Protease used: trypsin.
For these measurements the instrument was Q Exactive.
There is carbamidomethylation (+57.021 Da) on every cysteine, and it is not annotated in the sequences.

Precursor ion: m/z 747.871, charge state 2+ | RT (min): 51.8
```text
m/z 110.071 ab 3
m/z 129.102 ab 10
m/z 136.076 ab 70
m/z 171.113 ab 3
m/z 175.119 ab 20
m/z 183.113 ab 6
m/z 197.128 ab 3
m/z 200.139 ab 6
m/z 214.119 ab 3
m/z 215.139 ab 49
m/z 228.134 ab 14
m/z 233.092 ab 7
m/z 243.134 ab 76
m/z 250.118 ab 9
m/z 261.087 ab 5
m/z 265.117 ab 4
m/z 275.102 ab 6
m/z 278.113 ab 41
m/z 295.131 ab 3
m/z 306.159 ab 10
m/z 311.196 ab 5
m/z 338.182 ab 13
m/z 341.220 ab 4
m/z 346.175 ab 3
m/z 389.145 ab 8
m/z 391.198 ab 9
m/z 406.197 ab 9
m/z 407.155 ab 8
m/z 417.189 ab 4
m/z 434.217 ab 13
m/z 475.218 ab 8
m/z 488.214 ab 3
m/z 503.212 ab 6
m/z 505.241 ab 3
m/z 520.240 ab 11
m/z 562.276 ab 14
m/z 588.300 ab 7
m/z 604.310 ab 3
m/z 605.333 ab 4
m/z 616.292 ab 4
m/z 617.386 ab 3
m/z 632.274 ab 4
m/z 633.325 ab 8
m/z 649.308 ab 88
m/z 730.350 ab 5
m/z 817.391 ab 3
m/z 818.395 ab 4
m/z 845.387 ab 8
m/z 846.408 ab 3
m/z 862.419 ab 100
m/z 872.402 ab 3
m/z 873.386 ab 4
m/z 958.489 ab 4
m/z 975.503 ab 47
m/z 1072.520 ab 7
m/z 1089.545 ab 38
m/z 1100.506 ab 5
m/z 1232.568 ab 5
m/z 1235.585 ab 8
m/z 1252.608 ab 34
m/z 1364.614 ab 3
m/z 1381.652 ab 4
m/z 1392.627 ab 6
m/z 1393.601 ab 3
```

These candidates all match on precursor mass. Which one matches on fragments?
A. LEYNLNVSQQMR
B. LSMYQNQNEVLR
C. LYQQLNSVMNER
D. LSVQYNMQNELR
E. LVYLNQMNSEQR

Final answer: A, LEYNLNVSQQMR. Series b and y, matched ions: 14 for A, 2 for B, 2 for C, 2 for D and 2 for E.

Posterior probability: 99%
Peaks accounted for:
175.119	y1+
306.159	y2+
434.217	y3+
562.276	y4+
649.308	y5+
862.419	y7+
975.503	y8+
1089.545	y9+
1252.608	y10+
1381.652	y11+
243.134	b2+
406.197	b3+
520.240	b4+
633.325	b5+
417.189	y3-NH3+
845.387	y7-NH3+
1072.520	y9-NH3+
1235.585	y10-NH3+
1364.614	y11-NH3+
503.212	b4-NH3+
616.292	b5-NH3+
215.139	a2+
605.333	a5+
200.139	int(NL-CO)
214.119	int(NV)
228.134	int(NL)
250.118	int(YN-CO)
278.113	int(YN)
389.145	int(EYN-H2O)
391.198	int(YNL)
407.155	int(EYN)
505.241	int(YNLN)
136.076	imm(Y)